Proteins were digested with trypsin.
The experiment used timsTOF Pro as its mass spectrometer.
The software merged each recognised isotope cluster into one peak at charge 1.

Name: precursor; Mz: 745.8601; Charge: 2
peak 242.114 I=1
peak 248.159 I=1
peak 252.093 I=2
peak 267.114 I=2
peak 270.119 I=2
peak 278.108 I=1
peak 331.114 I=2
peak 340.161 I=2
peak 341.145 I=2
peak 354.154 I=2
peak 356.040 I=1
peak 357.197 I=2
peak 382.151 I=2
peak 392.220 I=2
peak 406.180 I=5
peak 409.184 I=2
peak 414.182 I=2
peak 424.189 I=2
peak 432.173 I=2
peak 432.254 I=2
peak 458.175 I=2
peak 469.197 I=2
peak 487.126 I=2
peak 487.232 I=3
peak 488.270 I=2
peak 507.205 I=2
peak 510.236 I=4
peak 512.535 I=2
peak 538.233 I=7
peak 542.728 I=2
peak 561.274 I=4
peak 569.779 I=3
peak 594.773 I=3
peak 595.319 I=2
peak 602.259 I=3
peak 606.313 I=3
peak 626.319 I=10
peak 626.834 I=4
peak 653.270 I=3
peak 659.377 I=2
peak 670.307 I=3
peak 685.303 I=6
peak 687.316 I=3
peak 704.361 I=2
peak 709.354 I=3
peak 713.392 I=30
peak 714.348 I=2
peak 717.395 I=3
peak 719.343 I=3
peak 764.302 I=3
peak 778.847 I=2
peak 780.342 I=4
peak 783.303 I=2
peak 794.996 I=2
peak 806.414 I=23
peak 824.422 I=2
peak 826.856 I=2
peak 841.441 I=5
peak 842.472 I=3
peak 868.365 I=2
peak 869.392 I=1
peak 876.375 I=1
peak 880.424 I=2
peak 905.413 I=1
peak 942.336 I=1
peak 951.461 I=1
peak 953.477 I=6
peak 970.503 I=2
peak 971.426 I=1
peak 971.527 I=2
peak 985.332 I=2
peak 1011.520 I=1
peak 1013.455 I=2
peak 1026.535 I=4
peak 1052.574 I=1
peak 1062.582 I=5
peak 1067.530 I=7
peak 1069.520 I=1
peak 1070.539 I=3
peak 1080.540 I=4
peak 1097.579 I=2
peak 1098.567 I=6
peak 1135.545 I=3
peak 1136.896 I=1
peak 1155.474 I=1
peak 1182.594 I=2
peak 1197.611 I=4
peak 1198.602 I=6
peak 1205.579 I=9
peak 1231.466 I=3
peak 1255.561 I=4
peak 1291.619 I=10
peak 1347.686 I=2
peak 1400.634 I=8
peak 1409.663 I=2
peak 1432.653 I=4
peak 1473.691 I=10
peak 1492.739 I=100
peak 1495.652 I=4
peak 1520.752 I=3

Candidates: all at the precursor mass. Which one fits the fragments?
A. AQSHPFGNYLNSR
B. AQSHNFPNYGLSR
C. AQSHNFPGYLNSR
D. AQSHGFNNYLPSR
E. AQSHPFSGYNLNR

B, i.e. AQSHNFPNYGLSR.

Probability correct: 99%
Annotated peaks:
b4-H2O	406.18
b4	424.19
y4	432.25
a5	510.24
b5	538.23
y5	595.32
b6	685.30
y6	709.35
y7	806.41
y8	953.48
y9	1067.53
y11	1291.62